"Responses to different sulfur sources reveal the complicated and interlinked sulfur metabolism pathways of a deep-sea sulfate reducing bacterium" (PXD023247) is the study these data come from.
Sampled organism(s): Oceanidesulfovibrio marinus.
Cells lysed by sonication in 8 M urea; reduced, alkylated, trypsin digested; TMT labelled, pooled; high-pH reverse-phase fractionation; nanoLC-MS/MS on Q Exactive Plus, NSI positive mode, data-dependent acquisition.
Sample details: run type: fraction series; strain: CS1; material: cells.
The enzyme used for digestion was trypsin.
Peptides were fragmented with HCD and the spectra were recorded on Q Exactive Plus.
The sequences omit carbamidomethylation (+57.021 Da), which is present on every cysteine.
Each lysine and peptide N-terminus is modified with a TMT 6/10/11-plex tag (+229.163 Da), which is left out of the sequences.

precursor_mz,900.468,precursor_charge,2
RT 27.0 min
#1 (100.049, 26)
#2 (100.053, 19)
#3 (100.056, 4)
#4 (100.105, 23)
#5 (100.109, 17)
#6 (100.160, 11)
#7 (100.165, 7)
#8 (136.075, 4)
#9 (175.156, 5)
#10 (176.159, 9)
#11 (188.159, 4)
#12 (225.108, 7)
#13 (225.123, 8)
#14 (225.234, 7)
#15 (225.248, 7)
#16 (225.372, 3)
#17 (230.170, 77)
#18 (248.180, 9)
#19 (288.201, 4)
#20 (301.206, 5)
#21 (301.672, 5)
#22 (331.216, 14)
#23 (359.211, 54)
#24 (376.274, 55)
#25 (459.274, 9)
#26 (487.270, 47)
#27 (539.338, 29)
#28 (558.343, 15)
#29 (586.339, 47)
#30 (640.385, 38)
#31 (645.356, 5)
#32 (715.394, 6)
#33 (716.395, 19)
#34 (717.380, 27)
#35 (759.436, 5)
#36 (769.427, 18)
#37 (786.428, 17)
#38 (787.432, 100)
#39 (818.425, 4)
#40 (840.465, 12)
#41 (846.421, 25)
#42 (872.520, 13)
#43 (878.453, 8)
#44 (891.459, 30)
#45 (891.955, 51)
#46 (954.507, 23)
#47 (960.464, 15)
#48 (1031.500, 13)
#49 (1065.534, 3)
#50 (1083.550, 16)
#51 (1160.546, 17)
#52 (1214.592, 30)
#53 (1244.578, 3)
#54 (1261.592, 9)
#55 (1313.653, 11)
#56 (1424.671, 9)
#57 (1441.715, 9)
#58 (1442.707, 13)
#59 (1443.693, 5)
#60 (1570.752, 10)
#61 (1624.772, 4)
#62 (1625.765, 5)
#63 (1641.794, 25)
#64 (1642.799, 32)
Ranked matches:
- EQVMENAETYK | 0.99
Modified residues: only the fixed ones | Chemical formula: C72[13C]8H128N16[15N]2O26S | Calculated monoisotopic mass: 1798.9177 Da | Matched intensity: 62% | Bonds covered: 10 of 10 | From protein: Tyrosine--tRNA ligase (tyrS, A0A6P1ZFN9) | Protein positions: 88-98 | Protein's organism: Oceanidesulfovibrio marinus | Observed mass: 1798.921 Da
Explained peaks:
#1 (100.049, 26) ?
#2 (100.053, 19) ?
#3 (100.056, 4) ?
#4 (100.105, 23) ?
#5 (100.109, 17) ?
#6 (100.160, 11) ?
#7 (100.165, 7) ?
#8 (136.075, 4) imm Y
#9 (175.156, 5) ?
#10 (176.159, 9) ?
#11 (188.159, 4) ?
#12 (225.108, 7) ?
#13 (225.123, 8) ?
#14 (225.234, 7) ?
#15 (225.248, 7) ?
#16 (225.372, 3) ?
#17 (230.170, 77) intact tag
#18 (248.180, 9) ?
#19 (288.201, 4) ?
#20 (301.206, 5) ?
#21 (301.672, 5) ?
#22 (331.216, 14) a1
#23 (359.211, 54) b1
#24 (376.274, 55) y1
#25 (459.274, 9) a2
#26 (487.270, 47) b2
#27 (539.338, 29) y2
#28 (558.343, 15) a3
#29 (586.339, 47) b3
#30 (640.385, 38) y3
#31 (645.356, 5) ?
#32 (715.394, 6) ?
#33 (716.395, 19) ?
#34 (717.380, 27) b4
#35 (759.436, 5) ?
#36 (769.427, 18) y4
#37 (786.428, 17) ?
#38 (787.432, 100) ?
#39 (818.425, 4) a5
#40 (840.465, 12) y5
#41 (846.421, 25) b5
#42 (872.520, 13) ?
#43 (878.453, 8) ?
#44 (891.459, 30) prec-H2O 2+
#45 (891.955, 51) prec-NH3 2+
#46 (954.507, 23) y6
#47 (960.464, 15) b6
#48 (1031.500, 13) b7
#49 (1065.534, 3) y7-H2O
#50 (1083.550, 16) y7
#51 (1160.546, 17) b8
#52 (1214.592, 30) y8
#53 (1244.578, 3) ?
#54 (1261.592, 9) b9
#55 (1313.653, 11) y9
#56 (1424.671, 9) ?
#57 (1441.715, 9) y10
#58 (1442.707, 13) y10 iso1
#59 (1443.693, 5) ?
#60 (1570.752, 10) ?
#61 (1624.772, 4) ?
#62 (1625.765, 5) ?
#63 (1641.794, 25) ?
#64 (1642.799, 32) ?